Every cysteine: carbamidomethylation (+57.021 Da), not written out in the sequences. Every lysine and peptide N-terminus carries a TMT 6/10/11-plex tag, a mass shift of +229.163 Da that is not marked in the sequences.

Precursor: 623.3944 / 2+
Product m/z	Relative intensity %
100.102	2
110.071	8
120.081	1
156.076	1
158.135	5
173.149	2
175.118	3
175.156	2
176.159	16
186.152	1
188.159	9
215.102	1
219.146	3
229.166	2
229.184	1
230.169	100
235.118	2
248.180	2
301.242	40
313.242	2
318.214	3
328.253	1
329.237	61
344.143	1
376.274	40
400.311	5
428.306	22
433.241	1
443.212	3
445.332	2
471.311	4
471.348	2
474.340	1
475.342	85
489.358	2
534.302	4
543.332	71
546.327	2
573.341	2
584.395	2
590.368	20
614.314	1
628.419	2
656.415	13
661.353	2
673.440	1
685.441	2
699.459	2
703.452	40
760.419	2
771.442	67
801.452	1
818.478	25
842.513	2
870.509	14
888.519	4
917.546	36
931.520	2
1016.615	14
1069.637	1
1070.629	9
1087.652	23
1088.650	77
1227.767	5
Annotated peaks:
376.27 → y1
475.34 → y2
590.37 → y3
703.45 → y4
818.48 → y5
917.55 → y6
329.24 → b1
428.31 → b2
543.33 → b3
656.42 → b4
771.44 → b5
870.51 → b6
573.34 → y3-NH3
685.44 → y4-H2O
801.45 → y5-NH3
301.24 → a1
400.31 → a2
628.42 → a4
842.51 → a6
215.10 → internal VD
344.14 → internal DID
443.21 → internal VDID
230.17 → whole tag
ID: VVDIDVK
Confidence: firm
Molecular formula: C51[13C]8H102N10[15N]2O16; Monoisotopic mass: 1244.7746 Da; Error: -0.3 ppm; Bond coverage: 6 of 6; From protein: Ferroptosis suppressor protein 1 (NEMVEDRAFT_v1g164994, A7S0N6); Taxon: Nematostella vectensis; Order taken from the database: none

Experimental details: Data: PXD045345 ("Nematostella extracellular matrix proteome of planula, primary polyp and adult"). This sample is of Nematostella vectensis origin. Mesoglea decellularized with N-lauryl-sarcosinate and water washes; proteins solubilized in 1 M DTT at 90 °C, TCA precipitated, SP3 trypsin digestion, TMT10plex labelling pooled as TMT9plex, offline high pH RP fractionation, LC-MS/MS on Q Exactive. Conditions of this sample: material: decellularized mesoglea (extracellular matrix). Proteolytic enzyme: trypsin. Note that the instrument was Q Exactive.